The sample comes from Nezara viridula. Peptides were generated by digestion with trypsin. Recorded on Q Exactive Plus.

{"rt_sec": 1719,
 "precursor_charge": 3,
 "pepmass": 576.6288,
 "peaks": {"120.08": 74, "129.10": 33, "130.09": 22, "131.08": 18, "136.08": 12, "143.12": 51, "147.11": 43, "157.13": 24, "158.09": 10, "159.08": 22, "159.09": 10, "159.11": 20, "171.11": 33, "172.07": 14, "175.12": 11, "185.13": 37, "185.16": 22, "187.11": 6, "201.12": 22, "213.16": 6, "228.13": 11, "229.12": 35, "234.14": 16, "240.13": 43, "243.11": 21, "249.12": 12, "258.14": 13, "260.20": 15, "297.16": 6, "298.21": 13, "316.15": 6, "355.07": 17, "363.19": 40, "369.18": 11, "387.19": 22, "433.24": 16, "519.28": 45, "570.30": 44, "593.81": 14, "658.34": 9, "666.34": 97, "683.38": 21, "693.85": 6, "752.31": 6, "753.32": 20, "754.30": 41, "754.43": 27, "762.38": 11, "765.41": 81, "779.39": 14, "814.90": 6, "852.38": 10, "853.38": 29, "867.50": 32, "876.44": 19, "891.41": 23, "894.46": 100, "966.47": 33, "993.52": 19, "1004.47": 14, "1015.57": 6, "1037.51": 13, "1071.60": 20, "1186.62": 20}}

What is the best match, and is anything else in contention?
VAGNAEDGFLAIHAQSK
How sure: firm, 99%

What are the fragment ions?
120.08	imm. F
129.10	y1-H2O
130.09	y1-NH3
143.12	a2
147.11	y1
171.11	b2
228.13	b3
234.14	y2
243.11	int. AGN
298.21	int. LAI
433.24	y4
570.30	y5
593.81	y11(2+)
658.34	y12(2+)
683.38	y6
693.85	y13(2+)
779.39	y15(2+)
814.90	y16(2+)
867.50	y8
1071.60	y10
1186.62	y11

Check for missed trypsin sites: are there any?
No.